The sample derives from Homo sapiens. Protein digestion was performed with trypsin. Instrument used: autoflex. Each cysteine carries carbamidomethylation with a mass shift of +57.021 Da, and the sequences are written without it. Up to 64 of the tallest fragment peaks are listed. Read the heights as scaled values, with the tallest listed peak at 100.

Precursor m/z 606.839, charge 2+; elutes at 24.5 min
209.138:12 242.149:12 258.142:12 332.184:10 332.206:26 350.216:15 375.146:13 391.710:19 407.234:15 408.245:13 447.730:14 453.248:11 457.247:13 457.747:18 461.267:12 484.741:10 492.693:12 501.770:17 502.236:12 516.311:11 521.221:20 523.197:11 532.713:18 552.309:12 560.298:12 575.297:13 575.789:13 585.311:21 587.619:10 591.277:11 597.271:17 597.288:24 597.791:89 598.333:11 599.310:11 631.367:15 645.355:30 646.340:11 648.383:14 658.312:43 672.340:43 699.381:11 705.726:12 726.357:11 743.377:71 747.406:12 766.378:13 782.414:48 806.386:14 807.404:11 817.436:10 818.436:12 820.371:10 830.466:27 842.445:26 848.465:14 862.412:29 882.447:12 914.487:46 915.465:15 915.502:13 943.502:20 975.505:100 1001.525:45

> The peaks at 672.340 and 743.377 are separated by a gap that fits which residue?
The gap is 71.037, which matches alanine (A), residue mass 71.037.

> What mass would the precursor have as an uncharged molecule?
Neutral mass = 2 × (m/z − 1.00728) = 1211.663 Da.

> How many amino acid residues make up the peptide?
Residue count: 13.

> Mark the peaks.
y5 = 457.247, y6 = 585.311, y7 = 672.340, y8 = 743.377, y9 = 842.445, y10 = 943.502, y8-NH3 = 726.357, parent-NH3++ = 598.333

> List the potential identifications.
LGVTVASQGPAGR
Confidence in the match: 99%

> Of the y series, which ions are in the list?
y5, y6, y7, y8, y9 and y10.

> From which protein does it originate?
Integrin alpha-3 (ITGA3, P26006), residues 124 to 136.

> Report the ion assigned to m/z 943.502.
Ion y10 is the peak at m/z 943.502: the last 10 residues (TVASQGPAGR), charge 1+.

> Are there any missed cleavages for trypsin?
There are none.